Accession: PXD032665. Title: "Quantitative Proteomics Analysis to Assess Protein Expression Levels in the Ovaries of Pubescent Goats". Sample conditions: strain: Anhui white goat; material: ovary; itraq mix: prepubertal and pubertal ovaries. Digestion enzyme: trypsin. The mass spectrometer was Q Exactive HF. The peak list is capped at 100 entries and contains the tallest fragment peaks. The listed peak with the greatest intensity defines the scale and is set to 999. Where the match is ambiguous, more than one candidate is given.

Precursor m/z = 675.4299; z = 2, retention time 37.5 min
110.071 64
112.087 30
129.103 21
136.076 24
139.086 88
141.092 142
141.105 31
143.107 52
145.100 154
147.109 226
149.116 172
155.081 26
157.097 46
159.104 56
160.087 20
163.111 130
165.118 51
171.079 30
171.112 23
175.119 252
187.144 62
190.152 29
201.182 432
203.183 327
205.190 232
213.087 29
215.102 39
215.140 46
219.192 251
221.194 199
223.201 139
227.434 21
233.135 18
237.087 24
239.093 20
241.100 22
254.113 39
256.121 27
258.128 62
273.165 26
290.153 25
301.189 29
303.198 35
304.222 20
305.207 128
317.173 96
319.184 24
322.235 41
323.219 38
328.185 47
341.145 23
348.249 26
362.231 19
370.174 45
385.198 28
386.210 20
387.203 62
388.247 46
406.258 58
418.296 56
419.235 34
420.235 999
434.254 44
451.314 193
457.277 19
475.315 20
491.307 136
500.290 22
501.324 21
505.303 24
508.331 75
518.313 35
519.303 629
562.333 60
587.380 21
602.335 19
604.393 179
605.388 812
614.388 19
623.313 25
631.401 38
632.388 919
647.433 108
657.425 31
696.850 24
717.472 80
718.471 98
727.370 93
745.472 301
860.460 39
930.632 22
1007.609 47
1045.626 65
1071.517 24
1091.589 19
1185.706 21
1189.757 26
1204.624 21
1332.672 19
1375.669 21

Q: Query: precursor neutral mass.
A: Subtract 1.00728 from the m/z and multiply the result by 2: 1348.845 Da.

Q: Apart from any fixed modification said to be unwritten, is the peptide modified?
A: Yes - an iTRAQ 8-plex tag on the N-terminus and an iTRAQ 8-plex tag on K7.

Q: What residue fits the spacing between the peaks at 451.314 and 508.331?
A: The spacing comes out at 57.017. That corresponds to glycine (G), residue mass 57.021.

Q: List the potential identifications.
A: (itraq8)-DVLIPGK(itraq8) (95%)

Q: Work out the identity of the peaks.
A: int. PG at 155.081; b1 at 420.235; y1 at 451.314; a2 at 491.307; y2 at 508.331; b2 at 519.303; y3-H2O at 587.380; a3 at 604.393; y3 at 605.388; b3 at 632.388; a4 at 717.472; y4 at 718.471; b4 at 745.472; y6 at 930.632

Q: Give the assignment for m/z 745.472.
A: m/z 745.472: b4, the first 4 residues (DVLI), charge 1+.

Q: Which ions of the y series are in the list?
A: y1, y2, y3, y4 and y6.

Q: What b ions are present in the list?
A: b1, b2, b3 and b4.